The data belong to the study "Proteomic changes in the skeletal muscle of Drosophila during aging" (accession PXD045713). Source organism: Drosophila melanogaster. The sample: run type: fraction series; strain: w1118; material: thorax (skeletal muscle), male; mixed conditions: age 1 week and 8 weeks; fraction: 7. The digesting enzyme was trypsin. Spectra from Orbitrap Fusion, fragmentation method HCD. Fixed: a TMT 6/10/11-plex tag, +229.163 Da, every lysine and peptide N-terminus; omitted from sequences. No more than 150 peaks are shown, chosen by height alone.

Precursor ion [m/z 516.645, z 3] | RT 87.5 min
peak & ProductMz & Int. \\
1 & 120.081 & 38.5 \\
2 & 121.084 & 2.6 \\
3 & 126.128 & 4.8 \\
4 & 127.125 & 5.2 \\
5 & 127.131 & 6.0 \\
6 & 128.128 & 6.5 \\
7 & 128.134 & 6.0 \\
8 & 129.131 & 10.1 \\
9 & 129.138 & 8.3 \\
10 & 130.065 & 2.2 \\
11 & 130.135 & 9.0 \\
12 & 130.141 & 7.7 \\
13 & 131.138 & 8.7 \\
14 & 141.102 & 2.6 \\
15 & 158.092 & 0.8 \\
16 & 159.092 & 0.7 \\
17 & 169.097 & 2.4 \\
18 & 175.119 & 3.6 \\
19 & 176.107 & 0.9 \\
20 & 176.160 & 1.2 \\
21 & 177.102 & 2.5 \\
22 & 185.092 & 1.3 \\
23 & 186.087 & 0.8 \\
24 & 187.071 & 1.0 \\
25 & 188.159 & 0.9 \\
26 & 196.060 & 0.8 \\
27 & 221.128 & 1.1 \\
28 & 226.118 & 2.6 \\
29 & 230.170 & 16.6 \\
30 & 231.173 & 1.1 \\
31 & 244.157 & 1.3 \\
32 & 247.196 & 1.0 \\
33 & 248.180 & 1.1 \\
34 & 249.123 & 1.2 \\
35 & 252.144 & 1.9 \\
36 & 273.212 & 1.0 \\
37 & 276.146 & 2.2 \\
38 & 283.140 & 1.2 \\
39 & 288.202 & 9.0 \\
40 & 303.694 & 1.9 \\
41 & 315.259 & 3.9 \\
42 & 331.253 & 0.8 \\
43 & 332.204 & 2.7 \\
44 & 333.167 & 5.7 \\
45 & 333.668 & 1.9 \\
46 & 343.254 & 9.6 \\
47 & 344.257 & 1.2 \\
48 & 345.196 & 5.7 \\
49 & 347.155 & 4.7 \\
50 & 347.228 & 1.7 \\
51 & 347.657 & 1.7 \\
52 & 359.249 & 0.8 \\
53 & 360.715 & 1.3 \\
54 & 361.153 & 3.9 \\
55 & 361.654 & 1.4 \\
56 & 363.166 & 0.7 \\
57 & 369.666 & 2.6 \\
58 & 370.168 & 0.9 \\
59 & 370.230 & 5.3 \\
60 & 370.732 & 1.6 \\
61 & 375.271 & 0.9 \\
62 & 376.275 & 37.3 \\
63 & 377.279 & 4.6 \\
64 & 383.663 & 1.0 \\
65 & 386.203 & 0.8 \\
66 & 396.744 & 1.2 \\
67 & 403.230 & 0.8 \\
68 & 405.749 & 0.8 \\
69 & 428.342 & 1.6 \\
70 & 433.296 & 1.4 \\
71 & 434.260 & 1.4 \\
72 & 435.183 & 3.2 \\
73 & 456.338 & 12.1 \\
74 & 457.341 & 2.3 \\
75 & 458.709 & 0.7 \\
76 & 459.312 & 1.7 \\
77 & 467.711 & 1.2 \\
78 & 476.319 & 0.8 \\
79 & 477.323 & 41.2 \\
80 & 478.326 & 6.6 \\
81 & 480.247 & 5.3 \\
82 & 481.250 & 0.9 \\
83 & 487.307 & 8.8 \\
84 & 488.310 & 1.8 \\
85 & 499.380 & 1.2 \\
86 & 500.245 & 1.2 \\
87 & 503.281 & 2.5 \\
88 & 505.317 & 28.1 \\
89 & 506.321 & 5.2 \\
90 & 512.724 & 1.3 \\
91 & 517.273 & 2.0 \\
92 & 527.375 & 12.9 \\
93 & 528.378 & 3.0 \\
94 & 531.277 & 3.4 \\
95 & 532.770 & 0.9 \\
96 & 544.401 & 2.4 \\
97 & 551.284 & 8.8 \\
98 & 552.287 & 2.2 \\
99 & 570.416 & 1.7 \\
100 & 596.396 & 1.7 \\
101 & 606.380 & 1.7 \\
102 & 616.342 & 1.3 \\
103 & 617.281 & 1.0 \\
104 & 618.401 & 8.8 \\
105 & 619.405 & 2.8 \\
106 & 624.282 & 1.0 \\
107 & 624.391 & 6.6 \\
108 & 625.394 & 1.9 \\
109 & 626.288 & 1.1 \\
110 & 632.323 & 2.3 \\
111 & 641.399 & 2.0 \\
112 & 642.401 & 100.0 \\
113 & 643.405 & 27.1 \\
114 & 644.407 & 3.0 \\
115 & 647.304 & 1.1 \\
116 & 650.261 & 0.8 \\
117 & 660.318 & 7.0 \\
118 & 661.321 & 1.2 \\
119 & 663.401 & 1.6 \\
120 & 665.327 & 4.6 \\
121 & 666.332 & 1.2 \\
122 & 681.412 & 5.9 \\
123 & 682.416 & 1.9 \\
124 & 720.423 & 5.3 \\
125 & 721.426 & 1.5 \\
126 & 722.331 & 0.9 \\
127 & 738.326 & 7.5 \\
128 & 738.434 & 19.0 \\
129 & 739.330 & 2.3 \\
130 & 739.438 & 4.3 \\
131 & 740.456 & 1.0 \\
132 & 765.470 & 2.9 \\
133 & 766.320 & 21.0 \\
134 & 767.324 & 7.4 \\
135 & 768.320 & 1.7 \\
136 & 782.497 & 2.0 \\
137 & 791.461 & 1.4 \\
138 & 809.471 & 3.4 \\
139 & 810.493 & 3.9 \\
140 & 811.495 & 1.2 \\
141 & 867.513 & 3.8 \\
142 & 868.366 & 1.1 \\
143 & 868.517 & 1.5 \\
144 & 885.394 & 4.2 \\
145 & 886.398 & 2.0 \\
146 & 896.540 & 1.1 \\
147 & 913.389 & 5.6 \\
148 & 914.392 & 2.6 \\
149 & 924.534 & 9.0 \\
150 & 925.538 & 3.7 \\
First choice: LLADPAGGFTK
Match probability: 99%
Modified residues: only the fixed ones | Formula: C66[13C]8H120N14[15N]2O19 | Monoisotopic mass: 1546.9125 Da | Bonds covered: 10 of 10 | Protein match: Peroxiredoxin-5 (Prx5, Q960M4) | Order not shown by the fragments: none
Assignments: y1 376.28, y2 477.32, y3 624.39, y4 681.41, y5 738.43, y6 809.47, b1 343.25, b2 456.34, b3 527.38, b4 642.40, b6 810.49, b7 867.51, b8 924.53, y1-NH3 359.25, y2-H2O 459.31, y3-H2O 606.38, y3-H2O++ 303.69, y4-H2O 663.40, y4-H2O++ 332.20, y5-H2O 720.42, y5-H2O++ 360.72, y6-H2O 791.46, a1 315.26, a2 428.34, a3 499.38, a6 782.50, a8 896.54, int PA-CO 141.10, int PA 169.10, int AGG 186.09, int AD 187.07, int FT-CO 221.13, int PAG 226.12, int FT 249.12, int PAGG 283.14, int GGFT 363.17, immonium F 120.08, intact tag 230.17, reporter 126.13, reporter 127.13, reporter 127.13, reporter 128.13, reporter 128.13, reporter 129.13, reporter 129.14, reporter 130.14, reporter 130.14, reporter 131.14, immonium F isotope 121.08, intact tag isotope 231.17, b1 isotope 344.26, y1 isotope 377.28, b2 isotope 457.34, y2 isotope 478.33, b3 isotope 528.38, y3 isotope 625.39, b4 isotope 643.41, b4 2nd isotope 644.41, y4 isotope 682.42, y5-H2O isotope 721.43, y5 isotope 739.44, b6 isotope 811.50, b7 isotope 868.52, b8 isotope 925.54